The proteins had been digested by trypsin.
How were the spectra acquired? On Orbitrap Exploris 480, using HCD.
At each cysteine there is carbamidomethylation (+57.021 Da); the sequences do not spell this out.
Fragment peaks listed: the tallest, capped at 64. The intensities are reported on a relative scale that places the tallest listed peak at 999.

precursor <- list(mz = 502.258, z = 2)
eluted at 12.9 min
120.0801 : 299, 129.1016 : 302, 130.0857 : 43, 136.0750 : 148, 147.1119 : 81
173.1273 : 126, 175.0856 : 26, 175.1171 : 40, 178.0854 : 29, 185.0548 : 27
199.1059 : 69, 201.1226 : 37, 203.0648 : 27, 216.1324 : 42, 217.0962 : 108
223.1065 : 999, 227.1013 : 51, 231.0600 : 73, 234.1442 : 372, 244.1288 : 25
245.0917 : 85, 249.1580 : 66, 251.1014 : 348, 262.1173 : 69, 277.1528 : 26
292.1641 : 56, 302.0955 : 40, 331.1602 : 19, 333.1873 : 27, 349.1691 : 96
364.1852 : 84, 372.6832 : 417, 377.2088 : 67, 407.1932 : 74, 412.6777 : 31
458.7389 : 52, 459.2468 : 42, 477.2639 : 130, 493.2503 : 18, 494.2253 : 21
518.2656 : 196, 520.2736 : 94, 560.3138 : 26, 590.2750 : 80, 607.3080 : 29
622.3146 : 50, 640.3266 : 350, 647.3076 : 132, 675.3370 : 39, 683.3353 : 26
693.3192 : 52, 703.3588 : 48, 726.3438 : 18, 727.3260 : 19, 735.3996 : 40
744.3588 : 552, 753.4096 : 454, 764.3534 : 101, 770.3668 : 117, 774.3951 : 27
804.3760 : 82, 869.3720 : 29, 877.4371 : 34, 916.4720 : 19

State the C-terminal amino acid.
K, lysine.

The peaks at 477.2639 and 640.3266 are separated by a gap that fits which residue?
Taking the difference yields 163.0627, in agreement with tyrosine (Y), residue mass 163.0633.

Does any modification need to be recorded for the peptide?
No modification to report.

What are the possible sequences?
SYLYKDSK, probability 0.99

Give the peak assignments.
y1	147.1119
y2	234.1442
y3	349.1691
y4	477.2639
y5	640.3266
y6	753.4096
y6^2	377.2088
y7	916.4720
y7^2	458.7389
b2	251.1014
b3	364.1852
b6	770.3668
y1-H2O	129.1016
y1-NH3	130.0857
y2-H2O	216.1324
y3-H2O	331.1602
y5-H2O	622.3146
y6-H2O	735.3996
a2	223.1065
prec-H2O^2	493.2503
internal DS-H2O	185.0548
internal DS	203.0648
internal KD	244.1288
internal YL-CO	249.1580
internal YL	277.1528
internal YK	292.1641
internal YKD	407.1932
internal YKDS	494.2253
internal LYKD	520.2736
imm Y	136.0750

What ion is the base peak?
m/z 223.1065: a2, the first 2 residues (SY), charge 1+, minus CO.

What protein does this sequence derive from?
Vitellogenin-6 (vit-6, P18948), residues 1506 to 1513.

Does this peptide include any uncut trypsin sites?
1, on the C-terminal side of K5.

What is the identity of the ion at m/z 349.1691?
The ion y3 accounts for m/z 349.1691: the last 3 residues (DSK), charge 1+.